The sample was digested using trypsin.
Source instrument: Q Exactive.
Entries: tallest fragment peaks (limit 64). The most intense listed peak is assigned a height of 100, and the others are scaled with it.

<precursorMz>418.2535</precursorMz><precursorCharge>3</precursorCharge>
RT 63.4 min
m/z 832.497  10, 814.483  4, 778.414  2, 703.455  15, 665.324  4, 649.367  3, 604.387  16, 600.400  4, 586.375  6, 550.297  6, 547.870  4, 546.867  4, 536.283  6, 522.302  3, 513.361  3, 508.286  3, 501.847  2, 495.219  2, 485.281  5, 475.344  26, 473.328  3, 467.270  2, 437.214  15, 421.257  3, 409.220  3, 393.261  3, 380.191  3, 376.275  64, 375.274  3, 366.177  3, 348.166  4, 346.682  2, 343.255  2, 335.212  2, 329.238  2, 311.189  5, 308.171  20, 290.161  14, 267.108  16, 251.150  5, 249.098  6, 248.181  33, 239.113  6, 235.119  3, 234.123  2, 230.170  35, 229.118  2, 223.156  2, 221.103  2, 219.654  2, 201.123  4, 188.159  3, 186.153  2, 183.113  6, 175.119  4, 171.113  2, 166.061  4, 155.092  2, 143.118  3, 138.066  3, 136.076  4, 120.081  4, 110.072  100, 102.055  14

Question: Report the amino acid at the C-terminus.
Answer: Lysine [K].

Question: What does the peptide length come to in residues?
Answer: The peptide is 9 residues long.

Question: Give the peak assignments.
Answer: y1 376.28 | y2 475.34 | y3 604.39 | y4 703.46 | y5 832.50 | y6++ 485.28 | b2 171.11 | b4 421.26 | b5 550.30 | b6 649.37 | b7 778.41 | y3-H2O 586.38 | y5-H2O 814.48 | a2 143.12 | a4 393.26 | a5 522.30 | internal EV-CO 201.12 | internal LH-CO 223.16 | internal EV 229.12 | internal HE-CO 239.11 | internal HE-H2O 249.10 | internal LH 251.15 | internal HE 267.11 | internal GLH 308.17 | internal HEV-H2O 348.17 | internal HEV 366.18 | internal LHE 380.19 | internal GLHE 437.21 | internal HEVE 495.22 | immonium E 102.06 | immonium H 110.07 | whole tag 230.17

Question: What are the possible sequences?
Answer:
1. IGLHEVEVK(+229.16) (99%)

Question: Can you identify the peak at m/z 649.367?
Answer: The signal at m/z 649.367 is annotated b6: the first 6 residues (IGLHEV), charge 1+.